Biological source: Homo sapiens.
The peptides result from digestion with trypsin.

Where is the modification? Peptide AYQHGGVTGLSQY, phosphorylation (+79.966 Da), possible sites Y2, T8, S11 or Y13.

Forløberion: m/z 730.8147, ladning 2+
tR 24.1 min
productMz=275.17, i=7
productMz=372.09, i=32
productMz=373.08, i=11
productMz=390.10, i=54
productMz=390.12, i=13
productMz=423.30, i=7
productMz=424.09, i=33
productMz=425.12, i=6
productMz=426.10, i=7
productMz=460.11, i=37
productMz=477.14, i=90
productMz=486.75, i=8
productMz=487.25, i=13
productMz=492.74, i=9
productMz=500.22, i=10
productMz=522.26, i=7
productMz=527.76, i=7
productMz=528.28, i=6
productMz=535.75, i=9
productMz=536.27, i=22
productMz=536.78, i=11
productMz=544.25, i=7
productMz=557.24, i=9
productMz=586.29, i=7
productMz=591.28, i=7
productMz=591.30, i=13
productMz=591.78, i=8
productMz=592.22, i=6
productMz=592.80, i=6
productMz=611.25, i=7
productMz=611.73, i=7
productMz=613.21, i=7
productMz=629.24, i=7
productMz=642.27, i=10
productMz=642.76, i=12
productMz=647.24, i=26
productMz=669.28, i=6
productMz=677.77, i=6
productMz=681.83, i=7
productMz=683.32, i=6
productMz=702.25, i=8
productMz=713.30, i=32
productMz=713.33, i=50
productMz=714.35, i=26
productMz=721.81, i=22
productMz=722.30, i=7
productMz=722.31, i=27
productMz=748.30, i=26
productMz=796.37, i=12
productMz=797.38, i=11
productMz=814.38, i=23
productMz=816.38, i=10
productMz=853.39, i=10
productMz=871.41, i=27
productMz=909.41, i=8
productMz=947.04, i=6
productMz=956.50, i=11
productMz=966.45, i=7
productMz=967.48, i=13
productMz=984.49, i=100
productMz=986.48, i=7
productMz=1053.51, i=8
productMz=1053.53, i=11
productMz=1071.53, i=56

The modification lies on Y13, hence AYQHGGVTGLSQY[Phospho]. It is Y13, and not S11, that fits y2 at 390.10, b11^2+ at 536.27 and b11 at 1071.53. Evidence: y3 at 477.14, b10 at 984.49 and b11 at 1071.53. Fits Y13. Does not fit T8. Modification at Y13 explains y3 at 477.14, b10 at 984.49 and b11 at 1071.53; modification at Y2 does not.

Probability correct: 0.99
Interpreted peaks: 390.10 = y2; 477.14 = y3; 647.24 = y5; 748.30 = y6; 500.22 = b4; 557.24 = b5; 713.33 = b7; 814.38 = b8; 871.41 = b9; 984.49 = b10; 492.74 = b10^2+; 1071.53 = b11; 536.27 = b11^2+; 372.09 = y2-H2O; 373.08 = y2-NH3; 460.11 = y3-NH3; 629.24 = y5-H2O; 796.37 = b8-H2O; 853.39 = b9-H2O; 1053.51 = b11-H2O; 527.76 = b11-NH3^2+; 591.28 = b12-H2O^2+; 591.78 = b12-NH3^2+; 681.83 = prec-H3PO4^2+; 721.81 = prec-H2O^2+; 722.30 = prec-NH3^2+; 722.31 = prec-H2O^2+ isotope